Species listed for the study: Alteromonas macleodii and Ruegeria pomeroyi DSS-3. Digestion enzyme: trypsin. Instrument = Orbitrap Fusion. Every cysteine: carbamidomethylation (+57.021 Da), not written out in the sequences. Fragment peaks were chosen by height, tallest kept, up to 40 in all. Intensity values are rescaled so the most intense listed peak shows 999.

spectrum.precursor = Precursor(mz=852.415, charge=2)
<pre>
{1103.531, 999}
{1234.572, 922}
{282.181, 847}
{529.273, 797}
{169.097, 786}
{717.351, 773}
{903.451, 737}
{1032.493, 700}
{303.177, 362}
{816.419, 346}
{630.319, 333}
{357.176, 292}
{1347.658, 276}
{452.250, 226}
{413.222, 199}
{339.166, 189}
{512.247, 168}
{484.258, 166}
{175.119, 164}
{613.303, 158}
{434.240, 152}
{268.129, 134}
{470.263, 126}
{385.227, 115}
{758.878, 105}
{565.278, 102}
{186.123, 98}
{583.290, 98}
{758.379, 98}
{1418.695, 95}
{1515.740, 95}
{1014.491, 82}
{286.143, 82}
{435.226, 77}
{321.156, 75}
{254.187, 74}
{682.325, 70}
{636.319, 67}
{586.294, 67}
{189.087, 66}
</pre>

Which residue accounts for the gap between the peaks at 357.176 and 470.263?
A gap of 113.087 fits leucine or isoleucine (L/I), residue mass 113.084.

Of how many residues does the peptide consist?
It has 16 residues.

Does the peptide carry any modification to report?
No.

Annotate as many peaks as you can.
1103.531	y10+
1234.572	y11+
282.181	internal PAL
529.273	y4+
169.097	internal PA
717.351	y6+
903.451	y8+
1032.493	y9+
303.177	y2+
816.419	y7+
630.319	y5+
357.176	b4+
1347.658	y12+
452.250	b5-H2O+
413.222	internal PALM
339.166	b4-H2O+
512.247	y4-NH3+
484.258	internal PALMA
175.119	y1+
613.303	internal PALMAE
268.129	b3-H2O+
470.263	b5+
758.878	y14++ isotope
583.290	b6-H2O+
758.379	y14++
1418.695	y13+
1515.740	y14+
1014.491	y9-H2O+
189.087	b2+

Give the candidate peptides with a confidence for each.
STPALMAESVSTPEQR
P(correct): 99%

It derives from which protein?
uroporphyrinogen-III C-methyltransferase (cobA-2, Q5LPH5, Ruegeria pomeroyi), residues 192 to 207.

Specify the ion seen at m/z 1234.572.
The peak at m/z 1234.572 is assigned to y11+, which represents the last 11 residues (MAESVSTPEQR), charge 1+.